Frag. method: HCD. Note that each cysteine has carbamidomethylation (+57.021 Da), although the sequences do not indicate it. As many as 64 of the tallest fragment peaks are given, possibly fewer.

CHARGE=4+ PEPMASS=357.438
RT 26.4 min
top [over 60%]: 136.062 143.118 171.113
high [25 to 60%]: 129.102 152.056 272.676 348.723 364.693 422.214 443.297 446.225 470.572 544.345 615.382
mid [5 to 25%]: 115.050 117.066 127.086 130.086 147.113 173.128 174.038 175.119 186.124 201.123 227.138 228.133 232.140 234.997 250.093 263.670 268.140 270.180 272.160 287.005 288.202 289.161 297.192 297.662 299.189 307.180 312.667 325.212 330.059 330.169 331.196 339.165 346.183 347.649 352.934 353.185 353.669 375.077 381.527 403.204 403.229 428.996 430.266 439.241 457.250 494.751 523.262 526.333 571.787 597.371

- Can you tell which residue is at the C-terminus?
  The residue is arginine (R).

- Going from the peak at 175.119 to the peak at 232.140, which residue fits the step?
  Gap 57.021: glycine (G), residue mass 57.021.

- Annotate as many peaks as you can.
  y1 +R at 175.119 | y2 +G at 232.140 | y5 +PGA at 457.250 | y6 2+ +R at 307.180 | y7 2+ +D at 364.693 | y8 2+ +Y at 446.225 | y9 2+ +P at 494.751 | y9 3+ at 330.169 | y10 2+ +G at 523.262 | y11 2+ +P at 571.787 | y11 3+ at 381.527 | b4 at 439.241 | b2-NH3 at 268.140 | b4-NH3 at 422.214 | parent-H2O 4+ at 352.934 | parent-H2O 4+ isotope at 353.185

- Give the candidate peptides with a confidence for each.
  QRPGPYDRPGAGR (secure)

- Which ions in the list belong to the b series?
  b4.

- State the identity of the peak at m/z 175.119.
  m/z 175.119 = y1; the last residue (R), charge 1+.

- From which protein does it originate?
  Heterogeneous nuclear ribonucleoprotein H (HNRNPH1, P31943), residues 205 to 217 (other genes whose proteins hold it: 1).